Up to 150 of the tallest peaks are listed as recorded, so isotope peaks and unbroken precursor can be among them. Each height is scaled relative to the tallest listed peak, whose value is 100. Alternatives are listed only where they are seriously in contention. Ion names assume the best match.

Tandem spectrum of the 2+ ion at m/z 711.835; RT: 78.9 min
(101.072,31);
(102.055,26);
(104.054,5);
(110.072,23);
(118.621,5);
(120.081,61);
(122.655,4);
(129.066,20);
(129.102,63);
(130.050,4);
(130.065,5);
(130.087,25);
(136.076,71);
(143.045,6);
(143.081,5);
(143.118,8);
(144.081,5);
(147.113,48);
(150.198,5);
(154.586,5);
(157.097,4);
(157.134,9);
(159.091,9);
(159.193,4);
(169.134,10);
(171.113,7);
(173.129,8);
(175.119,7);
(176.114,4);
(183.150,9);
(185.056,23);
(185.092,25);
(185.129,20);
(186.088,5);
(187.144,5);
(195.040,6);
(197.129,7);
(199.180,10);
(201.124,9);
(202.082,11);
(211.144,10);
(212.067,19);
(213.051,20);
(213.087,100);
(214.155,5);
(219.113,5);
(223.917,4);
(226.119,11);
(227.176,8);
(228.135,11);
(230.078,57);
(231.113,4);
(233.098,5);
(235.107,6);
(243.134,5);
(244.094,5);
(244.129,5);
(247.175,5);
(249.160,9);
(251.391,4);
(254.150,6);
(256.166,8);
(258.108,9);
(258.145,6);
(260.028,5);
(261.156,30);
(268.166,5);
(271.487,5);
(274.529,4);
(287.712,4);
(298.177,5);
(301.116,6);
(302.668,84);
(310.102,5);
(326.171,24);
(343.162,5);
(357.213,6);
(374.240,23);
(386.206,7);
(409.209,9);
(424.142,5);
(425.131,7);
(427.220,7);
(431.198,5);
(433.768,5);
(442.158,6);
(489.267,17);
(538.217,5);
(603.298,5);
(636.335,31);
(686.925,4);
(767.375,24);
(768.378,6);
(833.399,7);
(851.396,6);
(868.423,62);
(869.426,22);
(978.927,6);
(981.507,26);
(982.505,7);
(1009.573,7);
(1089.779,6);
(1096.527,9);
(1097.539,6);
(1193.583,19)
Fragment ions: 147.113 = y1+; 261.156 = y2+; 374.240 = y3+; 489.267 = y4+; 636.335 = y5+; 767.375 = y6+; 868.423 = y7+; 981.507 = y8+; 1096.527 = y9+; 1193.583 = y10+; 230.078 = b2+; 442.158 = b4+; 129.102 = y1-H2O+; 130.087 = y1-NH3+; 244.129 = y2-NH3+; 357.213 = y3-NH3+; 851.396 = y7-NH3+; 212.067 = b2-H2O+; 213.051 = b2-NH3+; 310.102 = b3-NH3+; 424.142 = b4-H2O+; 425.131 = b4-NH3+; 538.217 = b5-NH3+; 202.082 = a2+; 326.171 = internal PDI; 343.162 = internal DLN; 427.220 = internal PDIT; 104.054 = Imm-M; 120.081 = Imm-F; 768.378 = y6+ isotope; 869.426 = y7+ isotope; 982.505 = y8+ isotope; 1097.539 = y9+ isotope
Sequences that fit: {"DNPDITMFDLNK": 0.99}
PTMs: none
Formula: C61H95N15O22S
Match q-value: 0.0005
Precursor neutral mass: 1421.655 Da
Residues the ladder does not order: D1-N2

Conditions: Recorded for this sample: organism: mouse gut metagenome; material: faeces. Enzymatic digestion was performed using trypsin. Note that the data were acquired on Q Exactive HF with HCD fragmentation.